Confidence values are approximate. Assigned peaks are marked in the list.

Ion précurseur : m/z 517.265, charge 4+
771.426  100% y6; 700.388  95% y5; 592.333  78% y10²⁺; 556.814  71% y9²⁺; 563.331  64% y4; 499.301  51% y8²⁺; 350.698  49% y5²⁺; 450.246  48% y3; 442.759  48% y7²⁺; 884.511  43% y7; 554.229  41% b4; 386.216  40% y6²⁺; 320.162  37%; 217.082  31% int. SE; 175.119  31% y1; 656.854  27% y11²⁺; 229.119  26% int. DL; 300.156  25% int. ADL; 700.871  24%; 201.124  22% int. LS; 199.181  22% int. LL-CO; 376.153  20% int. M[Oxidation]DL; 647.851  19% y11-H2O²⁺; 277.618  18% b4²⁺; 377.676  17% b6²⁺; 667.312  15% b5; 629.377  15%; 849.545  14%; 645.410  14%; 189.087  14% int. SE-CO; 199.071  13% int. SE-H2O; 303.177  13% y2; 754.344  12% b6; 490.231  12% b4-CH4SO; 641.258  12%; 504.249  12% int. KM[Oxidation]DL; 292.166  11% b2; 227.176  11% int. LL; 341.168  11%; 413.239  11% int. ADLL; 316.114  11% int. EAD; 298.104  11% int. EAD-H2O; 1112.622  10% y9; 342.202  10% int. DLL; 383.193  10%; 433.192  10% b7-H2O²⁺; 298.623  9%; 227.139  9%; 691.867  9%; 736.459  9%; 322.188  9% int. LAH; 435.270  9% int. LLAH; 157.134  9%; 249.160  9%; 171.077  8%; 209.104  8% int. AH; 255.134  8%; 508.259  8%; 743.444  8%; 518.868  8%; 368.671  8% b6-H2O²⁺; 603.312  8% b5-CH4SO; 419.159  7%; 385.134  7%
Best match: YKM[Oxidation]DLSEADLLAHLFQR [0.99]
Modified residues: oxidation on M3
Formula: C92H144N24O28S
Calculated monoisotopic mass: 2065.0303 Da
Intensity explained: 83%
Bond coverage: 14 of 16
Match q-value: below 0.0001
Precursor neutral mass: 2065.031 Da
Order not fixed by the main ion series: Y1-K2, M3-D4

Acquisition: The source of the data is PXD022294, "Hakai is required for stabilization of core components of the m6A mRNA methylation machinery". The sample analysed here came from Drosophila melanogaster. Sample details: strain: S2R+; material: cells; genotype: control knockdown (lacZ dsRNA). Cleaved with trypsin. MS2 spectra: HCD, acquired on Q Exactive Plus.